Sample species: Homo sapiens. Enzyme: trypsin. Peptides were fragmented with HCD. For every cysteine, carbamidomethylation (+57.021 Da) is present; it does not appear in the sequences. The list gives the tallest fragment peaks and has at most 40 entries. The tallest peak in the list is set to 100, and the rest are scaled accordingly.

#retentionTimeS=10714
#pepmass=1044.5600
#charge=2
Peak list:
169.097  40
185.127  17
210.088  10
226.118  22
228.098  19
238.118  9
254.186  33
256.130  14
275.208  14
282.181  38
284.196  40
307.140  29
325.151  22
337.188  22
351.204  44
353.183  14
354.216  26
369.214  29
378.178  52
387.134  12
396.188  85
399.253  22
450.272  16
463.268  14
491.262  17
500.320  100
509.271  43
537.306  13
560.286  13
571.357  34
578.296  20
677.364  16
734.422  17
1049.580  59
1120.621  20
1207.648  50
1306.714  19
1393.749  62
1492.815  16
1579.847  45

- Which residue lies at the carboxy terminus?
  That is lysine (K).

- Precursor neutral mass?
  (m/z − 1.00728) × 2 = 2087.105 Da.

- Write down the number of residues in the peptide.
  The peptide has 20 residues.

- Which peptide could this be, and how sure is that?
  [+43.0058]-PSPAISVSVSAPAFYAPQKK (confidence 99%)

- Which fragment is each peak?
  275.21 → y2
500.32 → y4
571.36 → y5
734.42 → y6
1049.58 → y9
1120.62 → y10
1306.71 → y12
1393.75 → y13
1492.82 → y14
1579.85 → y15
228.10 → b2
325.15 → b3
396.19 → b4
509.27 → b5
210.09 → b2-H2O
307.14 → b3-H2O
378.18 → b4-H2O
491.26 → b5-H2O
578.30 → b6-H2O
677.36 → b7-H2O
169.10 → internal-PA
185.13 → internal-AI
226.12 → internal-PQ
238.12 → internal-SPA-H2O
256.13 → internal-SPA
282.18 → internal-PAI
354.22 → internal-PQK
369.21 → internal-SPAI

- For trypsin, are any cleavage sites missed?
  The sequence shows 1: after K19.

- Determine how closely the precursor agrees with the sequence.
  Against the calculated m/z of 1044.5598, the error is +0.1 ppm.